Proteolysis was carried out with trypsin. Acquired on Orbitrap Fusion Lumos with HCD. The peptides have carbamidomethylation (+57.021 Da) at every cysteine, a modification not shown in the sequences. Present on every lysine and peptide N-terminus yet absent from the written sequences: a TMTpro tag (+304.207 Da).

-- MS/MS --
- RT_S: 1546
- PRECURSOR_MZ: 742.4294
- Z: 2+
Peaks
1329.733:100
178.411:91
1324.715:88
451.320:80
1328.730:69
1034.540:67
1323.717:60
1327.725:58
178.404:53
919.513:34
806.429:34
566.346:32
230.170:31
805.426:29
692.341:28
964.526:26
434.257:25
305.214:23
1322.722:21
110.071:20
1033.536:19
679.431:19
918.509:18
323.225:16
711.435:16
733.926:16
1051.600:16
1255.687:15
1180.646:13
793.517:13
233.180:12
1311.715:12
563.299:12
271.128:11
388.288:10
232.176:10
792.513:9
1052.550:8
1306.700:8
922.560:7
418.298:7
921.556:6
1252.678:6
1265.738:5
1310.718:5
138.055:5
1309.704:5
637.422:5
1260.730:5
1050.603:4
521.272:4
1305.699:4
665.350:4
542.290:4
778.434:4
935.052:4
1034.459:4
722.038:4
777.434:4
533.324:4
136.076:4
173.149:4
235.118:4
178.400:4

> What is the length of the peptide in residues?
Residue count: 7.

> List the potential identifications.
EEELLDK 90%; alternatively EEELIDK 10%

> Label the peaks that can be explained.
305.214 → intact tag
434.257 → b1
451.320 → y1
563.299 → b2
566.346 → y2
679.431 → y3
692.341 → b3
777.434 → a4
792.513 → y4
805.426 → b4
918.509 → b5
921.556 → y5
922.560 → y5 iso1
1033.536 → b6
1050.603 → y6

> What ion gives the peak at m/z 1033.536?
The peak at m/z 1033.536 comes from b6, that is, the first 6 residues (EEELLD), charge 1+.